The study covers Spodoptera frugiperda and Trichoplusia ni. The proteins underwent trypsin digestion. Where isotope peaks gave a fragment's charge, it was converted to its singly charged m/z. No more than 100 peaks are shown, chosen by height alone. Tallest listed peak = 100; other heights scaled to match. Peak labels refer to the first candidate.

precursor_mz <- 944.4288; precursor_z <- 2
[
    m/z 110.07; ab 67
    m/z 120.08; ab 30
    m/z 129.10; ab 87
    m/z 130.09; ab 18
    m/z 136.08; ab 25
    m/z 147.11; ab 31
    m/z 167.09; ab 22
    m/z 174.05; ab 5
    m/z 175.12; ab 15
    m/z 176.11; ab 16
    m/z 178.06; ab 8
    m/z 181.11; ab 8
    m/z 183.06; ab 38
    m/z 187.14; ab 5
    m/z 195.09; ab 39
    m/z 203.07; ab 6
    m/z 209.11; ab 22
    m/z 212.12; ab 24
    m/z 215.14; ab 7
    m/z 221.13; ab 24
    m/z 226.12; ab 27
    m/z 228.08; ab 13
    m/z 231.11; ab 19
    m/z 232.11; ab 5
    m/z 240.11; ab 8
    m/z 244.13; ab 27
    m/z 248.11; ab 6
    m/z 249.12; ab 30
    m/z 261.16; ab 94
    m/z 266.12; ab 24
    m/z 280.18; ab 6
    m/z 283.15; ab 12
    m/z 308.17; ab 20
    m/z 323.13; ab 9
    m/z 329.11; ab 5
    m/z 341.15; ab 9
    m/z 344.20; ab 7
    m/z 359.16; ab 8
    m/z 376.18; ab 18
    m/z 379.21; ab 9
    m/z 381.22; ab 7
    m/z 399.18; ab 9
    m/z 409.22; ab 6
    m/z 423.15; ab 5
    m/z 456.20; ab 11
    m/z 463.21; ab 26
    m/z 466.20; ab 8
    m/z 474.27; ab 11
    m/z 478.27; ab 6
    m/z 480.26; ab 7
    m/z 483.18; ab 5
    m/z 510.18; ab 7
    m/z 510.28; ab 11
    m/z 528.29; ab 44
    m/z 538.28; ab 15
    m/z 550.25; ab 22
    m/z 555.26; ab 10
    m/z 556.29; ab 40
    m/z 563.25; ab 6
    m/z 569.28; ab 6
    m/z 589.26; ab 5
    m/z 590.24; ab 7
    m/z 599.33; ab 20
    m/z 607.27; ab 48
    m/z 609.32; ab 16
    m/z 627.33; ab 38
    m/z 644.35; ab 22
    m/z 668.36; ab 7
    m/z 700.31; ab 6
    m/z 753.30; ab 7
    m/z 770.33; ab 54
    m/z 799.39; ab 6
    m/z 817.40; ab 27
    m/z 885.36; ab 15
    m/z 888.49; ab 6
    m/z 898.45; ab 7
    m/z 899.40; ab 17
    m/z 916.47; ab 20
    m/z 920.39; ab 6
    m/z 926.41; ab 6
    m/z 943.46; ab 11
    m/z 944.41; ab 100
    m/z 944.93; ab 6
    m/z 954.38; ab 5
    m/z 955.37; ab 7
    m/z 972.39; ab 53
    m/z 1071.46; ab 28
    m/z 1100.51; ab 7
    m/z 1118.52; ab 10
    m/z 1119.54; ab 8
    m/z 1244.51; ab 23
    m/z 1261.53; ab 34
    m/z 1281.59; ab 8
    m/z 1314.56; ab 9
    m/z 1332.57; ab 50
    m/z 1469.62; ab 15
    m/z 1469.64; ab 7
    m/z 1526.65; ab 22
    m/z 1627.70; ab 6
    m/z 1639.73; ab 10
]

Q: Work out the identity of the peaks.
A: 147.11 y1 +K, 261.16 y2 +N, 376.18 y3 +D, 463.21 y4 +S, 550.25 y5 +S, 607.27 y6 +G, 770.33 y7 +Y, 885.36 y8 +D, 972.39 y9 +S, 1071.46 y10 +V, 1261.53 y11 +W(+3.99), 1332.57 y12 +A, 1469.62 y13 +H, 1526.65 y14 +G, 1639.73 y15 +I, 249.12 b2 +FT, 556.29 b5 +IGH, 627.33 b6 +A, 817.40 b7 +W(+3.99), 916.47 b8 +V, 1118.52 b10 +SD, 1281.59 b11 +Y, 1627.70 b15, 129.10 y1-H2O, 130.09 y1-NH3, 244.13 y2-NH3, 359.16 y3-NH3, 590.24 y6-NH3, 753.30 y7-NH3, 954.38 y9-H2O, 1244.51 y11-NH3, 1314.56 y12-H2O, 231.11 b2-H2O, 344.20 b3-H2O, 538.28 b5-H2O, 609.32 b6-H2O, 799.39 b7-H2O, 898.45 b8-H2O, 1100.51 b10-H2O, 221.13 a2, 528.29 a5, 599.33 a6, 167.09 GH-CO internal, 187.14 TI-CO internal, 195.09 GH internal, 203.07 SD internal, 215.14 TI internal, 266.12 GHA internal, 308.17 IGH internal, 379.21 IGHA internal, 399.18 HAW(+3.99) internal, 409.22 TIGH internal, 423.15 SDYG internal, 456.20 GHAW(+3.99) internal, 110.07 Imm-H, 120.08 Imm-F, 136.08 Imm-Y

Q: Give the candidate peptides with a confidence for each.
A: FTIGHAW(+3.99)VSDYGSSDNK
P(correct): 0.90

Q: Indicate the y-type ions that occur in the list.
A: y1, y2, y3, y4, y5, y6, y7, y8, y9, y10, y11, y12, y13, y14 and y15.